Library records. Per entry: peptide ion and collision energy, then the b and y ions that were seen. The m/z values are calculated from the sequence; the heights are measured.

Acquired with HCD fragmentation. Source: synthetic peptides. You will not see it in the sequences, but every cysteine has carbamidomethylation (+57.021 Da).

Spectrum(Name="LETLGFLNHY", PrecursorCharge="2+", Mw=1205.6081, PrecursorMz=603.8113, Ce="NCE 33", mz_values=np.array([182.081,243.134,319.140,344.182,432.224,433.183,546.267,547.269,693.336,750.357,863.441,964.489,1093.531]), intensity_values=np.array([8,83,47,32,5,30,23,3,23,100,27,63,10]), assignment=["y1","b2","y2","b3","y7(2+)","y3","y4","y9(2+)","y5","y6","y7","y8","y9"])

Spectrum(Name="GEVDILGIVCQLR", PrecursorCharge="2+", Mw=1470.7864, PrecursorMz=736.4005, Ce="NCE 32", mz_values=np.array([175.119,187.071,286.140,288.203,401.167,416.262,514.251,576.292,627.335,675.361,684.356,788.445,797.440,845.466,958.550,1071.634,1186.661,1285.730]), intensity_values=np.array([6,22,9,2,21,3,16,14,3,29,4,14,1,100,62,8,13,2]), assignment=["y1","b2","b3","y2","b4","y3","b5","y4","b6","y5","b7","y6","b8","y7","y8","y9","y10","y11"])

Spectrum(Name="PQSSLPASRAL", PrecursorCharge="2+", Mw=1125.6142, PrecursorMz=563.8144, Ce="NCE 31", mz_values=np.array([226.119,307.685,313.151,400.183,446.272,498.267,513.267,515.288,517.309,614.362,727.446,814.478,901.510,1029.569]), intensity_values=np.array([45,5,14,8,3,2,5,2,4,97,12,23,100,17]), assignment=["b2","y6(2+)","b3","b4","y4","b10(2+)","b5","y10(2+)","y5","y6","y7","y8","y9","y10"])

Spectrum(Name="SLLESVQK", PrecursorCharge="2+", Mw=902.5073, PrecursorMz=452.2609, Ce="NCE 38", mz_values=np.array([147.113,201.123,275.171,314.207,374.240,461.272,590.314,703.398]), intensity_values=np.array([23,100,63,3,24,54,55,66]), assignment=["y1","b2","y2","b3","y3","y4","y5","y6"])

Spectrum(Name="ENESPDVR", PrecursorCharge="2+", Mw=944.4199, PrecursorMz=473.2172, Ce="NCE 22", mz_values=np.array([175.119,243.637,244.093,274.187,287.153,373.135,389.214,408.696,460.167,486.267,573.299,672.247,702.342]), intensity_values=np.array([8,8,9,23,2,6,4,4,1,100,35,4,19]), assignment=["y1","y4(2+)","b2","y2","y5(2+)","b3","y3","y7(2+)","b4","y4","y5","b6","y6"])

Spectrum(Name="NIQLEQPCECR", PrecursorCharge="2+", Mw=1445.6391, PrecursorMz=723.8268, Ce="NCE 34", mz_values=np.array([175.119,228.134,335.150,356.193,361.141,464.192,469.277,598.320,624.223,721.276,849.334,978.377,1091.461,1219.519]), intensity_values=np.array([20,32,20,37,4,4,5,2,7,100,38,53,53,33]), assignment=["y1","b2","y2","b3","y5(2+)","y3","b4","b5","y4","y5","y6","y7","y8","y9"])

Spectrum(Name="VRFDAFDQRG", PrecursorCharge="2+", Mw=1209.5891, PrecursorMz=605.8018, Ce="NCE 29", mz_values=np.array([256.177,360.199,475.226,518.272,568.286,589.309,693.331,736.378,808.358,851.405,955.427,979.463]), intensity_values=np.array([5,94,3,20,8,3,18,6,5,100,15,4]), assignment=["b2","y3","y4","b4","b9(2+)","b5","y6","b6","y7","b7","y8","b8"])

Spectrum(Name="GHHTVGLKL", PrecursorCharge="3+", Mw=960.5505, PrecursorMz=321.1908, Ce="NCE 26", mz_values=np.array([132.102,166.577,187.144,195.088,215.655,217.101,260.197,265.189,266.635,295.146,332.147,351.688,373.281,384.242,415.735,430.302,433.194,529.371,532.263,589.284,702.368]), intensity_values=np.array([56,19,4,68,3,21,100,6,8,10,70,8,10,4,17,100,54,17,5,38,11]), assignment=["y1","b3(2+)","y3(2+)","b2","y4(2+)","b4(2+)","y2","y5(2+)","b5(2+)","b6(2+)","b3","b7(2+)","y3","y7(2+)","b8(2+)","y4","b4","y5","b5","b6","b7"])